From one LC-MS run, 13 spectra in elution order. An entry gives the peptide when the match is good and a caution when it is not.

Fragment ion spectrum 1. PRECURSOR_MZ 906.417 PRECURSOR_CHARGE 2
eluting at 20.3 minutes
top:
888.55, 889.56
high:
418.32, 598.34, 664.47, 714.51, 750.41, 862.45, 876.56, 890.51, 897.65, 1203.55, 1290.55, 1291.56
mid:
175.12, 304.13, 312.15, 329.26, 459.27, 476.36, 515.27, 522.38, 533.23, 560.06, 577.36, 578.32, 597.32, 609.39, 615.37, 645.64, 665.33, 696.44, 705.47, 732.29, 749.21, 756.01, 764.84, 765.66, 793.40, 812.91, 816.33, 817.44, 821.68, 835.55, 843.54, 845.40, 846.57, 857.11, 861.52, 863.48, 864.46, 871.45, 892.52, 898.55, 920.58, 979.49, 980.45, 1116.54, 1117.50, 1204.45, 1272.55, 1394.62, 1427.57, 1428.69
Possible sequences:
- VALTHSSHSGNSTN[Deamidated]NER (95%)
Modified residues: deamidation on N14
Explained intensity: 41%
Bond coverage: 14 of 16
Measured neutral mass: 1810.819 Da
Ions assigned: 897.65 (p-H2O++); 1290.55 (y12); 1203.55 (y11); 714.51 (y13++); 418.32 (y3); 1291.56 (y12 iso1); 979.49 (y9); 764.84 (y14++); 1116.54 (y10); 821.68 (y15++); 175.12 (y1); 1204.45 (y11 iso1); 980.45 (y9 iso1); 609.39 (b6); 705.47 (y13-H2O++); 756.01 (y14-H2O++); 857.11 (y16++); 1394.62 (b14); 835.55 (y7); 522.38 (b5); 1427.57 (y13); 892.52 (y8); 304.13 (y2); 920.58 (b9); 533.23 (y4); 696.44 (b7); 817.44 (y7-H2O); 515.27 (y4-H2O); 1428.69 (y13 iso1); 1272.55 (y12-H2O)

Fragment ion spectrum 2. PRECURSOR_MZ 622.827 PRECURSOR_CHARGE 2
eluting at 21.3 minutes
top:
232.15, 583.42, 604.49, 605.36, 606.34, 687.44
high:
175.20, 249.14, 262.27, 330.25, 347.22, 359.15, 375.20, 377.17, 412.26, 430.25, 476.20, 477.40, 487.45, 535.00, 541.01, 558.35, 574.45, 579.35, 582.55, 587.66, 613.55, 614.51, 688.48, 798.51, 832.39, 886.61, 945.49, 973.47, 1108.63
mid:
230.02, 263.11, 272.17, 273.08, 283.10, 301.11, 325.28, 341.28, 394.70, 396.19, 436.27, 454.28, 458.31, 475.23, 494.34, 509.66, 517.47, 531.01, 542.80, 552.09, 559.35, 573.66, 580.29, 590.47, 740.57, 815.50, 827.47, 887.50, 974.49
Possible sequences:
- AAESAQPDKLSK (99%)
Modified residues: none
Explained intensity: 30%
Bond coverage: 8 of 11
Measured neutral mass: 1243.639 Da
Ions assigned: 687.44 (y6); 412.26 (b5-H2O); 558.35 (b6); 688.48 (y6 iso1); 973.47 (y9); 886.61 (y8); 430.25 (b5); 347.22 (y3); 330.25 (y3-NH3); 359.15 (b4); 487.45 (y9++); 458.31 (y4-NH3); 590.47 (y5); 341.28 (b4-H2O); 272.17 (b3); 815.50 (y7); 974.49 (y9 iso1); 887.50 (y8 iso1); 552.09 (y10++); 559.35 (b6 iso1); 475.23 (y4)

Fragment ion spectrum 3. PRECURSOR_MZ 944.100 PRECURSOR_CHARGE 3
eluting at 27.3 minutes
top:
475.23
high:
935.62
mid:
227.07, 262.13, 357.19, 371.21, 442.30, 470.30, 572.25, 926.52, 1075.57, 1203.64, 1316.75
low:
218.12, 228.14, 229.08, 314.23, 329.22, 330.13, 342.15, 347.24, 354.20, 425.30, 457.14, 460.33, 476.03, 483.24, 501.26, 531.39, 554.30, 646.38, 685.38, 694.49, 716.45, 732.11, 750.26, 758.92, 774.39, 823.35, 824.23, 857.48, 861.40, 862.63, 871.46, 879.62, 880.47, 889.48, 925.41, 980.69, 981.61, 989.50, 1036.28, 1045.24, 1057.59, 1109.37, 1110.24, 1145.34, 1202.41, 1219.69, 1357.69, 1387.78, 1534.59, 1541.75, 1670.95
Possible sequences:
- LNAENAEQANQLAEDTKENANQGN[Deamidated]SR (45%)
- LNAENAEQANQLAEDTKEN[Deamidated]ANQGNSR (20%)
- LNAENAEQANQLAEDTKENAN[Deamidated]QGNSR (15%)
- LNAENAEQANQLAEDTKENANQ[Deamidated]GNSR (5%)
- something unlisted (15%)
The site of the modification is ambiguous.
Measured neutral mass: 2829.278 Da
Ions assigned for the leading candidate: 262.13 (y2); 861.40 (y8); 1219.69 (y11); 1045.24 (y19++); 1534.59 (y14)

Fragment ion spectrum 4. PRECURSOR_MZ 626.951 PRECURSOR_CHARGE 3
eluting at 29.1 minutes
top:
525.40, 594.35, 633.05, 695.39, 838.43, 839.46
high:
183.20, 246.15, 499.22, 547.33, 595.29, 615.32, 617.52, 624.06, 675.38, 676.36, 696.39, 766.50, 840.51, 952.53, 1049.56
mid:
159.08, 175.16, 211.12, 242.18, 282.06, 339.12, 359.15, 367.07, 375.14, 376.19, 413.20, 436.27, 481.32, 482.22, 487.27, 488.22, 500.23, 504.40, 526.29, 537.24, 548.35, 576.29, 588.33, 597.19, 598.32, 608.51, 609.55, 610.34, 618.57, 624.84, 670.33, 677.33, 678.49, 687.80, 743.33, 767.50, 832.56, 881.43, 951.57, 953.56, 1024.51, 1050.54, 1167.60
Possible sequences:
- MNLQQPN[Deamidated]GNDATGTFNR (85%)
- MNLQQPNGN[Deamidated]DATGTFNR (10%)
The site of the modification is ambiguous.
Modified residues: deamidation on N7
Explained intensity: 33%
Bond coverage: 12 of 16
Measured neutral mass: 1877.831 Da
Ions assigned for the leading candidate: 695.39 (y6); 594.35 (y5); 633.05 (y12++); 766.50 (y7); 246.15 (b2); 696.39 (y6 iso1); 615.32 (b5); 595.29 (y5 iso1); 359.15 (b3); 175.16 (y1); 487.27 (b4); 436.27 (y3); 537.24 (y4); 598.32 (b5-NH3); 1167.60 (y11); 576.29 (y5-H2O); 767.50 (y7 iso1); 881.43 (y8)

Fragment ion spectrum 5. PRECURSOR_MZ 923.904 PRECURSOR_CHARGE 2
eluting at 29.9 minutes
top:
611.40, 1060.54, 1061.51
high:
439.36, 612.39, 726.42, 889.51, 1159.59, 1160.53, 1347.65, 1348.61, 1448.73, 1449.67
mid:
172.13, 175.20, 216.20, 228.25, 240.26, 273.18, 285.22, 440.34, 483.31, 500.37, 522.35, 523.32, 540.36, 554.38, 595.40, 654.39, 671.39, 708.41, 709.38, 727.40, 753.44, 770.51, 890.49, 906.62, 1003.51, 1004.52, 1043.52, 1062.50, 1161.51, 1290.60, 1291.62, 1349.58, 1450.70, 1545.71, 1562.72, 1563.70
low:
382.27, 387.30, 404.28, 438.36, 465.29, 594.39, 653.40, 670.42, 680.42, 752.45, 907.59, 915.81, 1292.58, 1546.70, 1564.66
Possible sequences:
- GNLNTGMVGNYN[Deamidated]GDYTR (95%)
Modified residues: deamidation on N12
Explained intensity: 82%
Bond coverage: 14 of 16
Measured neutral mass: 1845.793 Da
Ions assigned: 1060.54 (y9); 611.40 (y5); 1061.51 (y9 iso1); 1159.59 (y10); 1347.65 (y12); 726.42 (y6); 1348.61 (y12 iso1); 1160.53 (y10 iso1); 1448.73 (y13); 439.36 (y3); 612.39 (y5 iso1); 889.51 (y7); 1449.67 (y13 iso1); 172.13 (b2); 1290.60 (y11); 727.40 (y6 iso1); 1562.72 (y14); 1003.51 (y8); 1563.70 (y14 iso1); 890.49 (y7 iso1); 1291.62 (y11 iso1); 671.39 (b7-NH3); 285.22 (b3); 1004.52 (y8 iso1); 1043.52 (y9-NH3); 709.38 (y6-NH3); 175.20 (y1); 483.31 (b5-NH3); 1545.71 (y14-NH3); 540.36 (b6-NH3); 440.34 (y3 iso1); 770.51 (b8-NH3); 500.37 (b5); 708.41 (y6-H2O); 554.38 (y4); 1546.70 (y14-NH3 iso1); 594.39 (y5-NH3); 670.42 (b7-H2O); 382.27 (b4-NH3)

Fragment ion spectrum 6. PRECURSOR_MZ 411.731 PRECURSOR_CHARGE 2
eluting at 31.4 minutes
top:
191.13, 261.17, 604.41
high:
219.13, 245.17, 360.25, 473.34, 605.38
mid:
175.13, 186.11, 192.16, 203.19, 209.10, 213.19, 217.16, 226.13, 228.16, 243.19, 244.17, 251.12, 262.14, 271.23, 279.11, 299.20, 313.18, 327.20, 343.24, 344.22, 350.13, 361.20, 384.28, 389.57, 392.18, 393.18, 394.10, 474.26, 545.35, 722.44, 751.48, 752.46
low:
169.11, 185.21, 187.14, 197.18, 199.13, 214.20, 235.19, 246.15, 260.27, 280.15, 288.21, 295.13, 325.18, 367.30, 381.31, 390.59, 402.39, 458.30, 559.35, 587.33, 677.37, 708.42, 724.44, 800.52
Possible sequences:
- AFMLVNK (99%)
Modified residues: none
Explained intensity: 59%
Bond coverage: 5 of 6
Measured neutral mass: 821.447 Da
Ions assigned: 191.13 (a2); 604.41 (y5); 261.17 (y2); 360.25 (y3); 473.34 (y4); 219.13 (b2); 605.38 (y5 iso1); 244.17 (y2-NH3); 474.26 (y4 iso1); 751.48 (y6); 243.19 (y2-H2O); 361.20 (y3 iso1); 343.24 (y3-NH3); 350.13 (b3); 752.46 (y6 iso1); 587.33 (y5-NH3)

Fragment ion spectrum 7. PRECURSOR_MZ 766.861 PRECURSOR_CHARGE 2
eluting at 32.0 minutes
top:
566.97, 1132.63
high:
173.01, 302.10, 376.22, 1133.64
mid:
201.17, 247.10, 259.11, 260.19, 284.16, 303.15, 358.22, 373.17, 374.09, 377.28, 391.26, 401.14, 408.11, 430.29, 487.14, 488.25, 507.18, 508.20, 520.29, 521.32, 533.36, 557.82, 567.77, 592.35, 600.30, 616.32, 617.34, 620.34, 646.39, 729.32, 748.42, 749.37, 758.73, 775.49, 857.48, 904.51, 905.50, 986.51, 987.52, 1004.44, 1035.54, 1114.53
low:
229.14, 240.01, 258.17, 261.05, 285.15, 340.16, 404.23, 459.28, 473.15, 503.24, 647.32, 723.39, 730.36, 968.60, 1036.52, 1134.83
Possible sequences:
- [Carbamyl]-EEVPMEEIEKEK (85%)
- something unlisted (15%)
Modified residues: carbamylation on the N-terminus
Explained intensity: 56%
Bond coverage: 9 of 11
Measured neutral mass: 1531.707 Da
Ions assigned: 1132.63 (y9); 566.97 (y9++); 302.10 (b2); 1133.64 (y9 iso1); 173.01 (b1); 1035.54 (y8); 904.51 (y7); 616.32 (y10++); 533.36 (y4); 646.39 (y5); 259.11 (y2-NH3); 775.49 (y6); 284.16 (b2-H2O); 1114.53 (y9-H2O); 905.50 (y7 iso1); 401.14 (b3); 373.17 (a3); 404.23 (y3); 1036.52 (y8 iso1); 647.32 (y5 iso1); 258.17 (y2-H2O)

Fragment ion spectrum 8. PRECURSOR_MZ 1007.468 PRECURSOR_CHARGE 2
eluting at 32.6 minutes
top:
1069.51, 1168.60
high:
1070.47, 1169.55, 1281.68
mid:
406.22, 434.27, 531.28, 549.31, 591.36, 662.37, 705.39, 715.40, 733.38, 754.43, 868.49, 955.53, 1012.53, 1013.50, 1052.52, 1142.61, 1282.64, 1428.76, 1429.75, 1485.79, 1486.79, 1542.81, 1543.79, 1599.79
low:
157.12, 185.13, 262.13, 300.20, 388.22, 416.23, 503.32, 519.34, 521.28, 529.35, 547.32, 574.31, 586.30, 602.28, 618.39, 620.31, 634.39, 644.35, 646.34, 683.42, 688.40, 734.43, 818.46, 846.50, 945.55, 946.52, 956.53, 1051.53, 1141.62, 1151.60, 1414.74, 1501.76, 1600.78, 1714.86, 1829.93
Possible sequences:
- ALDN[Deamidated]GGGFIVGGSNYGQGSSR (95%)
Modified residues: deamidation on N4
Explained intensity: 84%
Bond coverage: 16 of 20
Measured neutral mass: 2012.921 Da
Ions assigned: 1069.51 (y11); 1168.60 (y12); 1070.47 (y11 iso1); 1169.55 (y12 iso1); 1281.68 (y13); 1012.53 (y10); 1282.64 (y13 iso1); 591.36 (y6); 406.22 (y4); 733.38 (b8); 1542.81 (y16); 1485.79 (y15); 1428.76 (y14); 1543.79 (y16 iso1); 1052.52 (y11-NH3); 955.53 (y9); 754.43 (y7); 868.49 (y8); 1013.50 (y10 iso1); 715.40 (b8-H2O); 1429.75 (y14 iso1); 1486.79 (y15 iso1); 705.39 (a8); 1599.79 (y17); 846.50 (b9); 1051.53 (y11-H2O); 945.55 (b10); 1600.78 (y17 iso1); 1151.60 (y12-NH3); 185.13 (b2); 586.30 (b7); 956.53 (y9 iso1); 1829.93 (y19); 1714.86 (y18); 300.20 (b3); 529.35 (b6); 574.31 (y6-NH3); 734.43 (b8 iso1); 262.13 (y2); 818.46 (a9); 388.22 (y4-H2O)

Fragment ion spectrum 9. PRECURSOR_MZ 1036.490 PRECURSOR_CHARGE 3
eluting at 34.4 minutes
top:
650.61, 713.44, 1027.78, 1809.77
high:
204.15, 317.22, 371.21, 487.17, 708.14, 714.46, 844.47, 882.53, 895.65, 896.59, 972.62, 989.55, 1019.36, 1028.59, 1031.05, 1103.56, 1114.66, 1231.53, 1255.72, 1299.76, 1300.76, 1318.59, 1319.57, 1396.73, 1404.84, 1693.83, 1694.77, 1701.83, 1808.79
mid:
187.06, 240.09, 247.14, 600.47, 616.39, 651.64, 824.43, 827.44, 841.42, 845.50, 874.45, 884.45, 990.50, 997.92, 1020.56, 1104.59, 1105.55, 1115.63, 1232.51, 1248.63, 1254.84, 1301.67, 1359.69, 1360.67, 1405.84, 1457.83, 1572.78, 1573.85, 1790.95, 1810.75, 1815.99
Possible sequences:
- DAISESDRN[Deamidated]NQSPYDDPVMKEDIAVLGK (80%)
- DAISESDRNN[Deamidated]QSPYDDPVMKEDIAVLGK (10%)
- DAISESDRNNQ[Deamidated]SPYDDPVMKEDIAVLGK (10%)
The site of the modification is ambiguous.
Measured neutral mass: 3106.448 Da
Ions assigned for the leading candidate: 650.61 (y12++); 1809.77 (b16 iso1); 1808.79 (b16); 1318.59 (b12); 204.15 (y2); 989.55 (b9); 317.22 (y3); 895.65 (y16++); 1693.83 (b15); 1103.56 (y10 or b10); 1231.53 (b11); 1319.57 (b12 iso1); 1299.76 (y12); 972.62 (y9); 844.47 (y8); 1404.84 (y25++); 1694.77 (b15 iso1); 1254.84 (b22++); 616.39 (b11++); 990.50 (b9 iso1); 600.47 (y6); 1232.51 (b11 iso1); 874.45 (b8); 187.06 (b2); 827.44 (y8-NH3)

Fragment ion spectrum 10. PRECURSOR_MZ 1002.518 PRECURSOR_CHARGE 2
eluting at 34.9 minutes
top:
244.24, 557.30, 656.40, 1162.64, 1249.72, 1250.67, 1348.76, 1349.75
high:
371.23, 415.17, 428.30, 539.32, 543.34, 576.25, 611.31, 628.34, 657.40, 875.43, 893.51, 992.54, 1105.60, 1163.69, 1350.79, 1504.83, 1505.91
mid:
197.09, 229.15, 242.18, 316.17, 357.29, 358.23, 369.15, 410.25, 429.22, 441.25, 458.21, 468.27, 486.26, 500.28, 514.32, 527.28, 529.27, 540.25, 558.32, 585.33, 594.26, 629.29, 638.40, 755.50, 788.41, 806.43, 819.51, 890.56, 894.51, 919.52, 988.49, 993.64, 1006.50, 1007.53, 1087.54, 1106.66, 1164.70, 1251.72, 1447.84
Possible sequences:
- AAVEEGVVSGGGTAYIN[Deamidated]AIPK (95%)
Modified residues: deamidation on N17
Explained intensity: 63%
Bond coverage: 14 of 20
Measured neutral mass: 2003.021 Da
Ions assigned: 1249.72 (y13); 1250.67 (y13 iso1); 1348.76 (y14); 656.40 (y6 or b7); 1349.75 (y14 iso1); 244.24 (y2); 557.30 (b6); 1162.64 (y12); 1163.69 (y12 iso1); 428.30 (y4); 1105.60 (y11); 628.34 (a7); 543.34 (y5); 371.23 (b4); 539.32 (b6-H2O); 1504.83 (y16); 1505.91 (y16 iso1); 242.18 (b3); 558.32 (b6 iso1); 638.40 (y6-H2O or b7-H2O); 1106.66 (y11 iso1); 500.28 (b5); 529.27 (a6); 410.25 (y4-H2O); 1447.84 (y15); 819.51 (y7); 755.50 (b8); 357.29 (y3); 890.56 (y8)

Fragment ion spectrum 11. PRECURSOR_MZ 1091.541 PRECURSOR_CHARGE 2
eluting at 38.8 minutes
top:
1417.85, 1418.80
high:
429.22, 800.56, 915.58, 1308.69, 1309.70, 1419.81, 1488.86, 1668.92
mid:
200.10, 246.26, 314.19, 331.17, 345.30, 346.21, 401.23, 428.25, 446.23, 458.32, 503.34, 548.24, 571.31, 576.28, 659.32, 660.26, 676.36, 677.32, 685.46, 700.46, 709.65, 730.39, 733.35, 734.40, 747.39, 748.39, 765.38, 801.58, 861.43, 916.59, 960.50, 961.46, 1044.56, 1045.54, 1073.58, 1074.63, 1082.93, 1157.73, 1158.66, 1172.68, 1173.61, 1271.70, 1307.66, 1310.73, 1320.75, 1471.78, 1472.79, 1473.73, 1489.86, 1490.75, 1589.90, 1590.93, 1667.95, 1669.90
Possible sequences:
- QAMDFTAPYLEN[Deamidated]DQVIVVK (98%)
Modified residues: deamidation on N12
Explained intensity: 58%
Bond coverage: 15 of 18
Measured neutral mass: 2181.067 Da
Ions assigned: 1417.85 (y12); 1418.80 (y12 iso1); 915.58 (y8); 1488.86 (y13); 429.22 (b4-NH3); 800.56 (y7); 1489.86 (y13 iso1); 685.46 (y6); 458.32 (y4); 1044.56 (y9); 1589.90 (y14); 446.23 (b4); 428.25 (b4-H2O); 1590.93 (y14 iso1); 314.19 (b3-NH3); 1157.73 (y10); 916.59 (y8 iso1); 676.36 (b6-H2O); 1045.54 (y9 iso1); 200.10 (b2); 747.39 (b7-H2O); 331.17 (b3); 345.30 (y3); 801.58 (y7 iso1); 765.38 (b7); 1471.78 (y13-NH3); 709.65 (y12++); 246.26 (y2); 576.28 (b5-NH3); 700.46 (y12-H2O++); 1158.66 (y10 iso1); 1320.75 (y11)

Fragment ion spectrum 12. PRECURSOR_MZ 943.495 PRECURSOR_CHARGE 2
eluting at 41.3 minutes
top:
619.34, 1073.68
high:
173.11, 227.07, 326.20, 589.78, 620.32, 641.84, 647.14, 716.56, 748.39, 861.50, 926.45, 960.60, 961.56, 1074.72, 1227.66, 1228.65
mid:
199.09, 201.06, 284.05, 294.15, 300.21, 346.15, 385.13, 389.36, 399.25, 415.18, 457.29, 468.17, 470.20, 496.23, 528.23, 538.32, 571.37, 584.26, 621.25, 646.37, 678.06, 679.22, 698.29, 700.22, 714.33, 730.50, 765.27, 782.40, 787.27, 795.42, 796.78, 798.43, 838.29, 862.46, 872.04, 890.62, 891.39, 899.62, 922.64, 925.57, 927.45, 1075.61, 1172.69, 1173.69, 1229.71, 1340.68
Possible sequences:
- SLDDGPEVLVLEPEVFK (99%)
Modified residues: none
Explained intensity: 40%
Bond coverage: 8 of 16
Measured neutral mass: 1884.975 Da
Ions assigned: 619.34 (y5); 1073.68 (y9); 620.32 (y5 iso1); 960.60 (y8); 861.50 (y7); 1074.72 (y9 iso1); 173.11 (a2); 748.39 (y6); 926.45 (b9); 961.56 (y8 iso1); 201.06 (b2); 1172.69 (y10); 927.45 (b9 iso1); 294.15 (y2); 470.20 (b5-H2O); 795.42 (b8-H2O); 862.46 (y7 iso1); 714.33 (b7)

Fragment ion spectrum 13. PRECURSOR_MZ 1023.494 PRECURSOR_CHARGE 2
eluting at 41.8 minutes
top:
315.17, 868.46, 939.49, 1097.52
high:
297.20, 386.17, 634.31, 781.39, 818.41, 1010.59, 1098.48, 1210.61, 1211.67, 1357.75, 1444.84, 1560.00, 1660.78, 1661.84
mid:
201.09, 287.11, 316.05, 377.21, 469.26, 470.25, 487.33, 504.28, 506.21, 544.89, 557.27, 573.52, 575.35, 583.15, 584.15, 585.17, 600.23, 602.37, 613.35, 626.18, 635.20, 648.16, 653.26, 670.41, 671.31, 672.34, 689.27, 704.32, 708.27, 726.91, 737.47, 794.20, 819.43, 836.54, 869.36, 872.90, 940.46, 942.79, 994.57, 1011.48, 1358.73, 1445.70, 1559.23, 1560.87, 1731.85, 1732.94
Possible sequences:
- [Carbamyl]-ASLATDSFLSAASFQETTR (85%)
- something unlisted (15%)
Modified residues: carbamylation on the N-terminus
Explained intensity: 79%
Bond coverage: 14 of 18
Measured neutral mass: 2044.973 Da
Ions assigned: 1097.52 (y10); 939.49 (y8); 868.46 (y7); 315.17 (b3); 1210.61 (y11); 386.17 (b4); 1098.48 (y10 iso1); 1010.59 (y9); 1444.84 (y13); 1660.78 (y15); 1357.75 (y12); 1211.67 (y11 iso1); 781.39 (y6); 297.20 (b3-H2O); 634.31 (y5); 818.41 (b8-H2O); 1661.84 (y15 iso1); 940.46 (y8 iso1); 671.31 (b7-H2O); 377.21 (y3); 869.36 (y7 iso1); 689.27 (b7); 1732.94 (y16 iso1); 584.15 (b6-H2O); 1445.70 (y13 iso1); 469.26 (b5-H2O); 487.33 (b5); 1731.85 (y16); 506.21 (y4); 602.37 (b6); 836.54 (b8); 1011.48 (y9 iso1); 1358.73 (y12 iso1); 819.43 (b8-H2O iso1); 635.20 (y5 iso1); 670.41 (y12-H2O++); 672.34 (b7-H2O iso1); 287.11 (a3)

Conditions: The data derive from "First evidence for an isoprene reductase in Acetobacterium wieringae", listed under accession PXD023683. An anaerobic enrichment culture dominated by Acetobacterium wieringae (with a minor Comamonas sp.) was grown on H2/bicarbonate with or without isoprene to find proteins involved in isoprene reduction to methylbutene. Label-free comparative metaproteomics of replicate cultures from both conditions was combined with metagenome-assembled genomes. Pooled cell aggregates bead-beaten, 30 kDa filter washed, FASP with DTT/iodoacetamide and trypsin; nanoLC C18 30 min gradient, Orbitrap Fusion Lumos positive ESI data-dependent acquisition, label-free. Experimental condition: organism: enrichment culture (Acetobacterium wieringae and Comamonas sp.); material: cells; medium: H2/bicarbonate minimal medium; treatment: no isoprene; time: 10 days. Digestion of the proteins employed trypsin. The instrument was Orbitrap Fusion Lumos, and the fragmentation method was HCD. MS2 resolution: low (0.5 m/z tolerance).